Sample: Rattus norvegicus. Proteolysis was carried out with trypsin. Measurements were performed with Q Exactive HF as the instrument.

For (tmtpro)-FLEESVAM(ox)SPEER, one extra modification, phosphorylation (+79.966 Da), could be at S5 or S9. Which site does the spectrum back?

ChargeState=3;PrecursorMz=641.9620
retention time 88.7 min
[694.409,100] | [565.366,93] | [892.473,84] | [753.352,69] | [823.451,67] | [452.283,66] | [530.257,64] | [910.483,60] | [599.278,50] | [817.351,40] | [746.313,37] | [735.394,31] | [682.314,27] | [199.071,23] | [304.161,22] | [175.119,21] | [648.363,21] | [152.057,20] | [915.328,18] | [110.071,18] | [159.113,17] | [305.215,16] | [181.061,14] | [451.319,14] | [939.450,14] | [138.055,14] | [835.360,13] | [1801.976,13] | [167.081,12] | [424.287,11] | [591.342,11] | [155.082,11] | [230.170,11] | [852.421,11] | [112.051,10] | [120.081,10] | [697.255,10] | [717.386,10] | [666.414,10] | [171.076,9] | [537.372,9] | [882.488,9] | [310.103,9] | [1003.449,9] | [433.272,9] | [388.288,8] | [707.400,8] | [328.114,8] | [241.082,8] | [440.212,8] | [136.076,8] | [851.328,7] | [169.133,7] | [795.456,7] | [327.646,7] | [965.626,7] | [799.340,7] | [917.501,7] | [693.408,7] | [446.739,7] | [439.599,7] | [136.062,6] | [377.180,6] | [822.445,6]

(tmtpro)-FLEESVAM(ox)S(ph)PEER, modified at S9. Placement on S9 fits y5+ at 697.255, b5+ at 910.483 and y7+ at 915.328; placement on S5 does not.

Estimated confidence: 99%
Annotated peaks:
y1+ 175.119
y2+ 304.161
y4+ 530.257
y5+ 697.255
y7+ 915.328
b1+ 452.283
b2+ 565.366
b3+ 694.409
b4+ 823.451
b5+ 910.483
y5-H3PO4+ 599.278
y6-H3PO4+ 746.313
y7-H3PO4+ 817.351
y7-CH4SO+ 851.328
y9-H3PO4+ 1003.449
b5-H2O+ 892.473
a1+ 424.287
a2+ 537.372
a3+ 666.414
a4+ 795.456
a5+ 882.488
F immonium 120.081
whole tag 305.215